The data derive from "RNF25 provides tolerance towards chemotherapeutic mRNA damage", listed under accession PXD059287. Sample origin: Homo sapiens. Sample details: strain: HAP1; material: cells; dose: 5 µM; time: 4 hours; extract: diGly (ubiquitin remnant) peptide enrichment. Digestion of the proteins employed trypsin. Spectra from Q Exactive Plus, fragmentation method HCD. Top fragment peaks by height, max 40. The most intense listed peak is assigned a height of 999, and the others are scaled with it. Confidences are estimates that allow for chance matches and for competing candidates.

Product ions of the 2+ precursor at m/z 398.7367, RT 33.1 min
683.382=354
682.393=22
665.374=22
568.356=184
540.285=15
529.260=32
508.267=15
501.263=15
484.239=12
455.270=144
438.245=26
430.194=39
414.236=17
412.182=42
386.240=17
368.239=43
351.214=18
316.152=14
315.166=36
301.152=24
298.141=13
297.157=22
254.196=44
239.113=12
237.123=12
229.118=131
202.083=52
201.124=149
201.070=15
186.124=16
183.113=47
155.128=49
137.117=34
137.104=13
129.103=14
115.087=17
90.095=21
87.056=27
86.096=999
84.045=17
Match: IDISNVK[Label:13C(6)15N(2)]
Reliability: low
Also possible: LDISNVK[Label:13C(6)15N(2)], low
These differ only by I and L, which have the same mass.
Fragment ions (best match):
ion	m/z
imm. L/I	86.096
imm. N	87.056
y1-H2O+	137.117
y1+	155.128
a2+	201.124
internal SN	202.083
b2+	229.118
y2+	254.196
internal ISN-H2O	297.157
internal DIS-H2O	298.141
internal SNV	301.152
internal ISN	315.166
internal DIS	316.152
y3-NH3+	351.214
y3+	368.239
internal ISNV	414.236
internal DISN	430.194
y4-NH3+	438.245
y4+	455.270
y5+	568.356
y6-H2O+	665.374
y6+	683.382